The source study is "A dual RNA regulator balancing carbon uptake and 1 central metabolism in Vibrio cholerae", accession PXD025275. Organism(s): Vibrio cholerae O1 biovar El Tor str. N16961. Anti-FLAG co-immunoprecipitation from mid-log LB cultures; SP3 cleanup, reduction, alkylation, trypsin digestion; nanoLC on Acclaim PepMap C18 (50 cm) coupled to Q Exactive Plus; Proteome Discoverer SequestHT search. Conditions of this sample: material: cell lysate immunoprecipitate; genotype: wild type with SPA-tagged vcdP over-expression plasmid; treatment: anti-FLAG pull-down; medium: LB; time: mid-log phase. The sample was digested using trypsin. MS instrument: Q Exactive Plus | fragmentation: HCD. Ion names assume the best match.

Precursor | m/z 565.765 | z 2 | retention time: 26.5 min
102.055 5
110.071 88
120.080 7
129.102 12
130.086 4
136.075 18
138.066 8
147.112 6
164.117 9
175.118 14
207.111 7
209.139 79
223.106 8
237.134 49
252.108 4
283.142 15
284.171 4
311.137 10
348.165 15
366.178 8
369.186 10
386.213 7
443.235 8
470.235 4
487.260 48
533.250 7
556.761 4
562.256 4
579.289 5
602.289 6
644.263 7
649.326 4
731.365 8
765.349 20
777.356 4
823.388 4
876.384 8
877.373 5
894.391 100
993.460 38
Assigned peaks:
894.391 → y7
110.071 → Imm-H
209.139 → a2
237.134 → b2
487.260 → y4
993.460 → y8
765.349 → y6
136.075 → Imm-Y
348.165 → b3-H2O
175.118 → y1
369.186 → y3-NH3
876.384 → y7-H2O
366.178 → b3
644.263 → b5
386.213 → y3
602.289 → y5
877.373 → y7-NH3
102.055 → Imm-E
556.761 → parent-H2O^2
470.235 → y4-NH3
Hits:
1. HVEYDTPNR: 99%
PTMs: none
Formula: C48H71N15O17
Calculated monoisotopic mass: 1129.5152 Da
Share of listed intensity explained: 80%
Bond coverage: 7 of 8
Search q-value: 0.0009
Cleavage: one end was not made by the enzyme
Order not shown by the fragments: P7-N8